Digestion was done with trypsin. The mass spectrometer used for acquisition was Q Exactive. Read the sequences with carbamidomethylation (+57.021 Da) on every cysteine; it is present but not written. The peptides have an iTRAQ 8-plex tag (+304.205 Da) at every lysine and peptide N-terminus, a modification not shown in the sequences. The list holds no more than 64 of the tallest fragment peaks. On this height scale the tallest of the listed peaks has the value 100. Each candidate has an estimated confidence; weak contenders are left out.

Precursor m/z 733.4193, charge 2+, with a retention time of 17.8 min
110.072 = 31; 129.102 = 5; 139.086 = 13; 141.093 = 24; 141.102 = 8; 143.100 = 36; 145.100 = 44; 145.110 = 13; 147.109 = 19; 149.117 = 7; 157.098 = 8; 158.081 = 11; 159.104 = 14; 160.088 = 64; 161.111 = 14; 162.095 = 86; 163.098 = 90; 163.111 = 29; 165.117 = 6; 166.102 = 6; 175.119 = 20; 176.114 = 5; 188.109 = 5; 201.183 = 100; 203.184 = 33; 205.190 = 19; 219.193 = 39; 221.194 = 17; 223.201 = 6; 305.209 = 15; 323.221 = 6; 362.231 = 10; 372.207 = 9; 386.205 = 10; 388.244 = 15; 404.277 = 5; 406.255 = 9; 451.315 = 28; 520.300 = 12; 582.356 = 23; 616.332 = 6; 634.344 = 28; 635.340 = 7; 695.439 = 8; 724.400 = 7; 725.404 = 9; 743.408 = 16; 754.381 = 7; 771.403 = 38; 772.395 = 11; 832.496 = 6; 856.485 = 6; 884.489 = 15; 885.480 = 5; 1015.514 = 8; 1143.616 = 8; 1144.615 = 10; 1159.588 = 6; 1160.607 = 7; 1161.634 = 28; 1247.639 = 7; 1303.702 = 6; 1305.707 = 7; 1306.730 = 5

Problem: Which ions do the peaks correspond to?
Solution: 451.315 = y1, 582.356 = y2, 695.439 = y3, 832.496 = y4, 406.255 = b1, 520.300 = b2, 634.344 = b3, 771.403 = b4, 386.205 = b4++, 884.489 = b5, 1015.514 = b6, 616.332 = b3-H2O, 754.381 = b4-NH3, 743.408 = a4, 856.485 = a5, 110.072 = immonium H, 305.209 = cleaved tag

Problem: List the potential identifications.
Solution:
  TNNHIMK (prob. 0.99)

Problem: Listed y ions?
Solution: y1, y2, y3 and y4.

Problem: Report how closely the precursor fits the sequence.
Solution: Against the calculated m/z of 733.4239, the error is -6.3 ppm.

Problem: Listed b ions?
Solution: b1, b2, b3, b4, b5 and b6.